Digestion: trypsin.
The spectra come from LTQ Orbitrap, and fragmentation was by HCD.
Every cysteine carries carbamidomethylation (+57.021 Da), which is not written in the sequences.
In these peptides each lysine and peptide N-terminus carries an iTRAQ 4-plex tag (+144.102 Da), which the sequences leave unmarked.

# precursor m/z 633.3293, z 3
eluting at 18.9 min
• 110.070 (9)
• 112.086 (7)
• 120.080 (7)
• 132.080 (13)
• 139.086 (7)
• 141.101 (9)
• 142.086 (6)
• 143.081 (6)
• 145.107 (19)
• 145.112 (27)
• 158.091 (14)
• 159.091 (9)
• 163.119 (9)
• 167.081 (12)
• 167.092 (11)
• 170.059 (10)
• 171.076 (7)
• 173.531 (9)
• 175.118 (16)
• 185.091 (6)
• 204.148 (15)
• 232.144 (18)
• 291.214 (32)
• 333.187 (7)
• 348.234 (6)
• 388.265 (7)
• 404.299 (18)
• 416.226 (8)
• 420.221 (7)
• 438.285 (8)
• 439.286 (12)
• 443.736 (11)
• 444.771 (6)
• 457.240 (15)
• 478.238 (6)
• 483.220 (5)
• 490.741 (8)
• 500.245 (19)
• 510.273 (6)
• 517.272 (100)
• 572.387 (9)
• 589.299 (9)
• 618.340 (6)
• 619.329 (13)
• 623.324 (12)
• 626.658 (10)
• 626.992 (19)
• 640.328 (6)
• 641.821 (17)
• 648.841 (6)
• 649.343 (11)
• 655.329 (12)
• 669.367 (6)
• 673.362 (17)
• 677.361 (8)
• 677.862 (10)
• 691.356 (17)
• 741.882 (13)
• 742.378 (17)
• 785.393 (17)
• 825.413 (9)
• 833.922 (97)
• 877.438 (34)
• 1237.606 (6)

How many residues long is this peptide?
The peptide has 16 residues.

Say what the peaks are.
mz,ion
175.118,y1
333.187,y3
420.221,y4
517.272,y5
673.362,y7
648.841,y12 2+
741.882,y13 2+
785.393,y14 2+
232.144,b1
416.226,b3
443.736,b6 2+
641.821,b10 2+
691.356,b11 2+
833.922,b14 2+
158.091,y1-NH3
500.245,y5-NH3
640.328,y12-NH3 2+
825.413,b14-NH3 2+
204.148,a1
167.081,PS-H2O internal
185.091,PS internal
655.329,PSWQR internal
112.086,immonium R-NH3
159.091,immonium W
742.378,y13 2+ isotope

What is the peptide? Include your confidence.
  SPSWQRPNQGVPSTGR | 0.99

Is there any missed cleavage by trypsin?
No, none.

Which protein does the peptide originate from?
PDZ and LIM domain protein 5 (PDLIM5, Q96HC4), residues 360 to 375.